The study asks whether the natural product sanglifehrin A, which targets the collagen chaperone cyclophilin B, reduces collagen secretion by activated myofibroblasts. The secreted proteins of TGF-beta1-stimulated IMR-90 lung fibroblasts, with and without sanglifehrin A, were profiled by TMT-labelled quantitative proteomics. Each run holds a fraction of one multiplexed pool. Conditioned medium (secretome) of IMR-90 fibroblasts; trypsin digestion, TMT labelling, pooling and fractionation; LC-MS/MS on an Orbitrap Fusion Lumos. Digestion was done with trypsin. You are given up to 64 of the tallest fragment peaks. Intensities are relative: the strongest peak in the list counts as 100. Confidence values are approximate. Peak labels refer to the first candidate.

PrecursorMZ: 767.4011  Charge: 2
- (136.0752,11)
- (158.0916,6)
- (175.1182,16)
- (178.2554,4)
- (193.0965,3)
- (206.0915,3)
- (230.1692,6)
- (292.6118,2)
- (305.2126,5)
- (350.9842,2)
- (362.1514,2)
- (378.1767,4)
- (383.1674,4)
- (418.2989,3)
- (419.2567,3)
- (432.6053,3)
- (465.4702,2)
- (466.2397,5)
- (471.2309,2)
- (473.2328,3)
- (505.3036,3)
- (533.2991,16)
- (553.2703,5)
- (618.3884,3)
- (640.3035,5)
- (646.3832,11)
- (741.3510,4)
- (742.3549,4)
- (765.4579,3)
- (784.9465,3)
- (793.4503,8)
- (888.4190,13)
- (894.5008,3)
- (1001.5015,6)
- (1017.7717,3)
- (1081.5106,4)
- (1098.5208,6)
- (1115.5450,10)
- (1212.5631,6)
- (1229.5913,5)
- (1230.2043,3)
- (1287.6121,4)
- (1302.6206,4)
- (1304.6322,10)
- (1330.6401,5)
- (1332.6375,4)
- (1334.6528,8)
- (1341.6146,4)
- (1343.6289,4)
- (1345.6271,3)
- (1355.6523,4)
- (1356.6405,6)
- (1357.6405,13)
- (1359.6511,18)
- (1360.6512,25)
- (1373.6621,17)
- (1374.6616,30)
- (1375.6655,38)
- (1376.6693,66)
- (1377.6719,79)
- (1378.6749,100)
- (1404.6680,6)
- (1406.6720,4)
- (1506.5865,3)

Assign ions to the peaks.
175.1182 = y1; 466.2397 = y4; 553.2703 = y5; 640.3035 = y6; 741.3510 = y7; 888.4190 = y8; 1001.5015 = y9; 1115.5450 = y10; 419.2567 = b1; 533.2991 = b2; 646.3832 = b3; 793.4503 = b4; 894.5008 = b5; 158.0916 = y1-NH3; 378.1767 = y3-NH3; 1098.5208 = y10-NH3; 505.3036 = a2; 618.3884 = a3; 765.4579 = a4; 136.0752 = immonium Y; 305.2126 = whole tag

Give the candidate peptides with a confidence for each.
1) (+304.21)-NNLFTSSAGYR	0.99